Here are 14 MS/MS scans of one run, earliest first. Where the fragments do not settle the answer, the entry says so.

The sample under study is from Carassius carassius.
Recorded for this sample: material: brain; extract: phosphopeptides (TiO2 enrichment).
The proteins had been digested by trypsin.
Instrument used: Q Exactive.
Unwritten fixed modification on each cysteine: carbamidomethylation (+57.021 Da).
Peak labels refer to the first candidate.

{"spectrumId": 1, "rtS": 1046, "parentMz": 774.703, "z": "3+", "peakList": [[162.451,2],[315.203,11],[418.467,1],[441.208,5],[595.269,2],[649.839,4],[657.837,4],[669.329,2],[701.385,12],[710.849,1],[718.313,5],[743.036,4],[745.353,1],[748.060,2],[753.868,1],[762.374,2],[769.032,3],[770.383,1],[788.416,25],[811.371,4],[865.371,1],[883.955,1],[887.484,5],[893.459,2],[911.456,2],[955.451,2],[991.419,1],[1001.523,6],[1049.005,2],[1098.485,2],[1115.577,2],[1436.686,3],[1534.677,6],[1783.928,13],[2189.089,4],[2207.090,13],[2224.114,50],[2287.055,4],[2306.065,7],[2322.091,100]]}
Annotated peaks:
y3: 315.203
y7: 701.385
y8: 788.416
y9: 887.484
y10: 1001.523
y11: 1115.577
y18: 1783.928
b8: 865.371
b14²⁺: 718.313
b15: 1534.677
b16²⁺: 811.371
y18-NH3²⁺: 883.955
b5-H3PO4: 441.208
b10-H3PO4: 911.456
b10-H2O: 991.419
b12-H2O²⁺: 595.269
b14-H3PO4²⁺: 669.329
b15-H3PO4: 1436.686
b16-H3PO4²⁺: 762.374
b20-H3PO4²⁺: 955.451
parent-NH3³⁺: 769.032
parent: 2322.091
Call: KGEGS[+79.9663]PTKGSPTNNVSPTSTPAK
Estimated confidence: moderate
Alternative assignments: KGEGSPTKGS[+79.9663]PTNNVSPTSTPAK - very weak

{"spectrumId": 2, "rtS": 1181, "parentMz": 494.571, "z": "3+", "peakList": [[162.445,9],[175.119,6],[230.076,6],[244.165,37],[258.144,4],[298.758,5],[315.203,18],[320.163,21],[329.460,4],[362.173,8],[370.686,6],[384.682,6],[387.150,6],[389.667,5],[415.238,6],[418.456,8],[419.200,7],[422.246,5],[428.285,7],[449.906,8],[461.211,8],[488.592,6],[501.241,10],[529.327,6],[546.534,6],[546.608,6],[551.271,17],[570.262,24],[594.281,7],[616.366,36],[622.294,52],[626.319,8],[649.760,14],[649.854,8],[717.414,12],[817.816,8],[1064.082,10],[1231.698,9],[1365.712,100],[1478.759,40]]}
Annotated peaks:
y2: 244.165
y3: 315.203
y4: 428.285
y6: 616.366
y7: 717.414
b4: 501.241
b5-H3PO4: 570.262
b7-H3PO4²⁺: 384.682
Call: SREQS[+79.9663]PTSTIAPK
Estimated confidence: very strong

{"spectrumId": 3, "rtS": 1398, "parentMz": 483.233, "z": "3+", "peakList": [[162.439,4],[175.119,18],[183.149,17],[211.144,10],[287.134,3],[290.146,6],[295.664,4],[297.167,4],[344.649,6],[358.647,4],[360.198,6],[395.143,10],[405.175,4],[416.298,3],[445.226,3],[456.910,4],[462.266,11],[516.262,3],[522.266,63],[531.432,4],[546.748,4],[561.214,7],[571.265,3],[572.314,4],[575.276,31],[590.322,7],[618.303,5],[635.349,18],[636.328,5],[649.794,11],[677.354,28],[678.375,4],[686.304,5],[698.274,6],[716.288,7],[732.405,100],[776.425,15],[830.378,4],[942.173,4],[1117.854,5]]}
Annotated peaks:
y1: 175.119
y4: 522.266
y5: 635.349
y6: 732.405
b3: 395.143
b6: 716.288
b6²⁺: 358.647
y2-NH3: 287.134
b3-H3PO4: 297.167
b5-H2O: 561.214
b6-H2O: 698.274
internal PL-CO: 183.149
internal PL: 211.144
Call: ARS[+79.9663]PSHPLFAER
Estimated confidence: strong

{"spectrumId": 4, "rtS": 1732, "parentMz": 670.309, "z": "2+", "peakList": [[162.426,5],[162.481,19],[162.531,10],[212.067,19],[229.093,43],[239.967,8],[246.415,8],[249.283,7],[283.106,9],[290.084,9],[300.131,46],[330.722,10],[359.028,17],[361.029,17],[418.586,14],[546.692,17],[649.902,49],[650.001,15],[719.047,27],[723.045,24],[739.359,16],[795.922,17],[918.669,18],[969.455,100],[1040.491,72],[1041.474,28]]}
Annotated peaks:
y6: 739.359
y8: 969.455
y9: 1040.491
b2: 229.093
b3: 300.131
b2-NH3: 212.067
b3-NH3: 283.106
Call: NNAATEYDLSNK
Estimated confidence: strong

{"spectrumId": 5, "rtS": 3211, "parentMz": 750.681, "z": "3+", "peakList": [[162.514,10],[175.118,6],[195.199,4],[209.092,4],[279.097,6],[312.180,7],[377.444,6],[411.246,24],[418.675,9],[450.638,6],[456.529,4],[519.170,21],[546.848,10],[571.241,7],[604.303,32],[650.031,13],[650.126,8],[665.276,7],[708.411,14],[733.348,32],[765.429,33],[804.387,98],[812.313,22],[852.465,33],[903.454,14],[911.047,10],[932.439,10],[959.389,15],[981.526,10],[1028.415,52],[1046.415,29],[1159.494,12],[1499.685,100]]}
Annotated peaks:
y6: 604.303
y7: 733.348
y8: 804.387
y9: 903.454
b7: 812.313
b8: 959.389
b9: 1046.415
b10: 1159.494
b9-H2O: 1028.415
b10-H2O²⁺: 571.241
b12-H2O²⁺: 665.276
b14-H2O: 1499.685
Call: SEQHTDNFSLSTVAEGSQANK
Estimated confidence: strong

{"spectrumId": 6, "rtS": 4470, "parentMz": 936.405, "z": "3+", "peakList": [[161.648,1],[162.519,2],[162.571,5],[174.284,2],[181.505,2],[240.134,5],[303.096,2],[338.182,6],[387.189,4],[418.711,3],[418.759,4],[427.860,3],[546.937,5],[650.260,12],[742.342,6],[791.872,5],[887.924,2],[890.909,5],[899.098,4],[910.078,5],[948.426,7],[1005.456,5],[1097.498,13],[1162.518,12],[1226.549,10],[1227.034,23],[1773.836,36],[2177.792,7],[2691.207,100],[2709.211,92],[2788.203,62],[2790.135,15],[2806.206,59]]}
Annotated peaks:
y2: 338.182
y6: 742.342
y13²⁺: 791.872
b3: 387.189
y15-H3PO4²⁺: 890.909
y16-H3PO4²⁺: 948.426
y19-H3PO4²⁺: 1097.498
b2-H2O: 240.134
b11-H3PO4: 1226.549
Call: EKEEGQIDS[+79.9663]EVRPMNNEAFGEYR
Estimated confidence: strong

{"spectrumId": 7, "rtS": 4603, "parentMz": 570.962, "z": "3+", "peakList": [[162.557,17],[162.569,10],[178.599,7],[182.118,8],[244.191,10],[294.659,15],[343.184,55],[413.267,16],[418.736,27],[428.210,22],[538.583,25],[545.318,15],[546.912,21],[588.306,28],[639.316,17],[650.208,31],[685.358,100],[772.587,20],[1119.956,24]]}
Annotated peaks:
y6: 588.306
y6²⁺: 294.659
y7: 685.358
y7²⁺: 343.184
b4: 428.210
Call: DALQIEEVQPPASGTR
Estimated confidence: weak

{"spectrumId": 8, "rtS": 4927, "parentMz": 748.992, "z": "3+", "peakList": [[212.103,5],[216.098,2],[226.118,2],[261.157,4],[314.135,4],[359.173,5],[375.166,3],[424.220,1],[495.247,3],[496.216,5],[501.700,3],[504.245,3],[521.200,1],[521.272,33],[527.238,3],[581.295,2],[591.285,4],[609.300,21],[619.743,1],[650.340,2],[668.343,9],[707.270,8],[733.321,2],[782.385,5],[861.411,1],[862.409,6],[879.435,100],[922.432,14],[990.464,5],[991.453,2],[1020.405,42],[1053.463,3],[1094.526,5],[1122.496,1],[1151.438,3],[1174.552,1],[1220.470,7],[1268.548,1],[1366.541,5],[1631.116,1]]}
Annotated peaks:
y2: 261.157
y3: 424.220
y4: 521.272
y5: 668.343
y6: 782.385
y7: 879.435
y8²⁺: 504.245
y9: 1094.526
b6: 707.270
b9: 1020.405
b10: 1151.438
b11²⁺: 619.743
b12: 1366.541
y7-NH3: 862.409
y8-NH3: 990.464
b5-H3PO4: 496.216
b6-H3PO4: 609.300
b9-H3PO4: 922.432
b9-H2O²⁺: 501.700
b10-H3PO4: 1053.463
b10-H3PO4²⁺: 527.238
b11-H2O: 1220.470
b12-H3PO4: 1268.548
internal PN: 212.103
internal SQ: 216.098
internal QP: 226.118
internal PTD: 314.135
internal PNF: 359.173
internal PYN: 375.166
Call: TSTHS[+79.9663]LPTDMSQPNFPYNK
Estimated confidence: weak
Alternative assignments: TS[+79.9663]THSLPTDMSQPNFPYNK - very weak; T[+79.9663]STHSLPTDMSQPNFPYNK - very weak; TST[+79.9663]HSLPTDMSQPNFPYNK - very weak

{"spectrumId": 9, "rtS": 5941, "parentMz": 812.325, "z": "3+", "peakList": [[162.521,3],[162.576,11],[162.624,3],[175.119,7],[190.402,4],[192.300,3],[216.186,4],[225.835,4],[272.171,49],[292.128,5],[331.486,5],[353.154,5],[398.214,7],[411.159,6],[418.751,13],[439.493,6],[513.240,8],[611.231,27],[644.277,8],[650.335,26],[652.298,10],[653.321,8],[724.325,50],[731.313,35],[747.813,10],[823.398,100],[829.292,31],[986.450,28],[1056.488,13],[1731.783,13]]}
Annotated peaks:
y1: 175.119
y2: 272.171
y7: 829.292
b4: 411.159
b6: 611.231
b7: 724.325
b8: 823.398
b9: 986.450
y4-H3PO4: 398.214
y5-H3PO4: 513.240
y6-H3PO4: 644.277
y7-H3PO4: 731.313
y10-H3PO4: 1056.488
internal YQ: 292.128
Call: TDHGAEIVYQS[+79.9663]PDISMDGS[+79.9663]PR
Estimated confidence: very strong

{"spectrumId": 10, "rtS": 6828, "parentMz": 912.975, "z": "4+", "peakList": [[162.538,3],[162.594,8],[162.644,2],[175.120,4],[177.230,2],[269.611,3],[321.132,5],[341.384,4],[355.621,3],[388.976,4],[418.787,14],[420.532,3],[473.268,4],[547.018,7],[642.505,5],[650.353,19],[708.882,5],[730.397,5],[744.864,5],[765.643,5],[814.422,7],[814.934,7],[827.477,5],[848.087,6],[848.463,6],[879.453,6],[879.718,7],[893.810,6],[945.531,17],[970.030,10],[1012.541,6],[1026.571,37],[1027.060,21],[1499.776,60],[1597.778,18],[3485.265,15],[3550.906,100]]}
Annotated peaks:
y1: 175.120
y14: 1597.778
b7: 827.477
b15²⁺: 814.422
b18²⁺: 970.030
b19²⁺: 1026.571
y8-H3PO4: 848.463
y9-H3PO4: 945.531
y9-H3PO4²⁺: 473.268
y14-H3PO4: 1499.776
Call: RYPLTPVPSPPSTPHPTLIPPLSCPPHVGS[+79.9663]LTR
Estimated confidence: weak
Alternative assignments: RYPLTPVPSPPSTPHPTLIPPLSCPPHVGSLT[+79.9663]R - very weak

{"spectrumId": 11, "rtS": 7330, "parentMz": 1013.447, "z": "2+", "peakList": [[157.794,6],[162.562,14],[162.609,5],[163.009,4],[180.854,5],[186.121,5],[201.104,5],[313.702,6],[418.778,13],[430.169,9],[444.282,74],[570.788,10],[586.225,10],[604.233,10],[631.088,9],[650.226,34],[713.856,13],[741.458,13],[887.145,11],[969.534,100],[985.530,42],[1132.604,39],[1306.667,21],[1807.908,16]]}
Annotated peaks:
y4: 444.282
y7: 741.458
y9: 969.534
y10: 1132.604
y12: 1306.667
Call: S[+79.9663]SSFGSSSSYPMSPIPSIK
Estimated confidence: very weak
Alternative assignments: SSS[+79.9663]FGSSSSYPMSPIPSIK - very weak; SS[+79.9663]SFGSSSSYPMSPIPSIK - very weak; SSSFGS[+79.9663]SSSYPMSPIPSIK - very weak

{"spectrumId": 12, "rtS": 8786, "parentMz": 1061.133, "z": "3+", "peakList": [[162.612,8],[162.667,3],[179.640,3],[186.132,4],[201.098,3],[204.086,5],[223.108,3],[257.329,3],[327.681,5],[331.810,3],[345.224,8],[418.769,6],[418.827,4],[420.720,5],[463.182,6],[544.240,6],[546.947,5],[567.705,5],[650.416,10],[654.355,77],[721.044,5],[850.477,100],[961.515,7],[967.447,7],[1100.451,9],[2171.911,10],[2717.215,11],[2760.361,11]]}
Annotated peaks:
y3: 345.224
y6: 654.355
y6²⁺: 327.681
y8: 850.477
y9-NH3: 961.515
b4-H3PO4: 463.182
a2: 223.108
Call: SYET[+79.9663]PPPSPCAFMDPAFNNQPVPPDAVR
Estimated confidence: very weak
Alternative assignments: SYETPPPS[+79.9663]PCAFMDPAFNNQPVPPDAVR - very weak; S[+79.9663]YETPPPSPCAFMDPAFNNQPVPPDAVR - very weak

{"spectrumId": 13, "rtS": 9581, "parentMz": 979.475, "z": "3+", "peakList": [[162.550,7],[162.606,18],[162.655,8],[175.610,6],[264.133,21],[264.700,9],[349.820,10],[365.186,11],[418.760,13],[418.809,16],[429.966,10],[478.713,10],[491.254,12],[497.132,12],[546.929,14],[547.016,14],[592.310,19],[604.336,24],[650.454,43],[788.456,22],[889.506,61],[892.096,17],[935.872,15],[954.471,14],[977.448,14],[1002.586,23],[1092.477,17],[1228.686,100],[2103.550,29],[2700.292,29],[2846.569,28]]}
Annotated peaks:
y4: 491.254
y5: 604.336
y7: 788.456
y8: 889.506
y9: 1002.586
y11: 1228.686
b3-H3PO4: 264.133
b7-H3PO4: 592.310
Call: S[+79.9663]PPTAGVPKPSFDEMSPELTALLQSTR
Estimated confidence: weak
Alternative assignments: SPPTAGVPKPSFDEMS[+79.9663]PELTALLQSTR - very weak; SPPTAGVPKPS[+79.9663]FDEMSPELTALLQSTR - very weak

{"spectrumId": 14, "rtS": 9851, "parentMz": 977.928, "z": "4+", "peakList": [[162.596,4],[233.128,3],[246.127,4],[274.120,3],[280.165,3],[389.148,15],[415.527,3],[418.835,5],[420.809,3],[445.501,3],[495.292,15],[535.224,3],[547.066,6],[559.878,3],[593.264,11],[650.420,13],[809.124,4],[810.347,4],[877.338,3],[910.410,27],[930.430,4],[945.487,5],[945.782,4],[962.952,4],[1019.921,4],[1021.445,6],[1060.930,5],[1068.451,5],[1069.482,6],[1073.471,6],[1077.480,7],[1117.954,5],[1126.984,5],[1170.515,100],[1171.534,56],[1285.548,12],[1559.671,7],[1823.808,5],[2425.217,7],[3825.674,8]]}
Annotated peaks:
y7: 910.410
y8: 1073.471
y9: 1170.515
y10: 1285.548
b5: 593.264
b5-H3PO4: 495.292
b18-H2O²⁺: 1060.930
b19-H3PO4²⁺: 1077.480
b19-NH3²⁺: 1117.954
internal CL-CO: 246.127
internal CL: 274.120
internal CLD: 389.148
Call: SKS[+79.9663]PLPPLEEEDEEFDDTLVCLDPYNCDLNFK
Estimated confidence: weak
Alternative assignments: S[+79.9663]KSPLPPLEEEDEEFDDTLVCLDPYNCDLNFK - very weak